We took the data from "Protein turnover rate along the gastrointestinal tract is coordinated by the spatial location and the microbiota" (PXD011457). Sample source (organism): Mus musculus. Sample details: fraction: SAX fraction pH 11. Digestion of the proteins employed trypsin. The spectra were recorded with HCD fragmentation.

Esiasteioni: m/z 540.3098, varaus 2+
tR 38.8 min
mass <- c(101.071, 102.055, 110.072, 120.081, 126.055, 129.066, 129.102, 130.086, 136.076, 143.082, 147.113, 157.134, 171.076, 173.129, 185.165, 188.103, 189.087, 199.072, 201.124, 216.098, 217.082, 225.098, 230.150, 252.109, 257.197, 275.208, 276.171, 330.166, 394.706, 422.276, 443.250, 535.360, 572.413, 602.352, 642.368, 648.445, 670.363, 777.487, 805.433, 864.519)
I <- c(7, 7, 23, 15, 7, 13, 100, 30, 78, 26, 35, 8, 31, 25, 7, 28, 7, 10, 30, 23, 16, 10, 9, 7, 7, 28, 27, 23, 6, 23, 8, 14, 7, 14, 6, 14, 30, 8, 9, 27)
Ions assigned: y1 147.113; y2 275.208; y3 422.276; y4 535.360; y5 648.445; y6 777.487; y7 864.519; b2 216.098; y1-H2O 129.102; y1-NH3 130.086; y2-H2O 257.197; b2-NH3 199.072; a2 188.103; SEL internal 330.166; SELL internal 443.250; imm(E) 102.055; imm(F) 120.081
Ranked matches:
1. NTSELLFKK: 0.99
Modifications: none
Elemental formula: C49H82N12O15
Intensity explained: 50%
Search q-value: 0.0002
Source protein: Oxidoreductase NAD-binding domain-containing protein 1 (Oxnad1, Q8VE38)
Location: 217-225
Residues whose order the peaks leave open: N1-T2